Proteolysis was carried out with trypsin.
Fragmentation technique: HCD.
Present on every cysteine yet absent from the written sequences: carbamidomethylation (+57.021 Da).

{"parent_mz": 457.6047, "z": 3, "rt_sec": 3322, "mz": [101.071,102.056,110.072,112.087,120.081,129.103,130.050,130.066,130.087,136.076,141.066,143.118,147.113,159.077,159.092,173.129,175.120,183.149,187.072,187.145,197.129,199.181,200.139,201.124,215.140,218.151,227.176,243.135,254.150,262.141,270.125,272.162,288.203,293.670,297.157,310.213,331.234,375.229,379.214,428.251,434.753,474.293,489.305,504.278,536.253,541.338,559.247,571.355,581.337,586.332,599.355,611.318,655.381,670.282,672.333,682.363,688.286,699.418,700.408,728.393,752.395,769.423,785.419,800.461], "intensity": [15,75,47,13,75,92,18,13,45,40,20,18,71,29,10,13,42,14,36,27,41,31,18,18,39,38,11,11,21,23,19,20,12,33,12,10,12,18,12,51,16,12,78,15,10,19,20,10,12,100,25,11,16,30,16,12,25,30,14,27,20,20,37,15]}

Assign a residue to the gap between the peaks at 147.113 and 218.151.
With a residue mass of 71.037, alanine (A) matches the gap of 71.038.

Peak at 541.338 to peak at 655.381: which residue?
The step is 114.043; asparagine (N) has residue mass 114.043 and matches it.

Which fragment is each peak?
{"y1": 147.11, "y2": 218.15, "y3": 331.23, "y5": 489.31, "b2": 200.14, "b4": 428.25, "b5": 541.34, "b6": 655.38, "b7": 769.42, "y1-H2O": 129.10, "y1-NH3": 130.09, "y2-NH3": 201.12, "b3-H2O": 297.16, "b7-NH3": 752.40, "internal-LGT-H2O": 254.15, "internal-LGT": 272.16}

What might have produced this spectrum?
KADLINNLGTIAK
Match confidence: 0.99

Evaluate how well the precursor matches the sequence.
The error is -0.5 ppm, given a calculated m/z of 457.6049.

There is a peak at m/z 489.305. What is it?
Peak m/z 489.305 -> y5: the last 5 residues (GTIAK), charge 1+.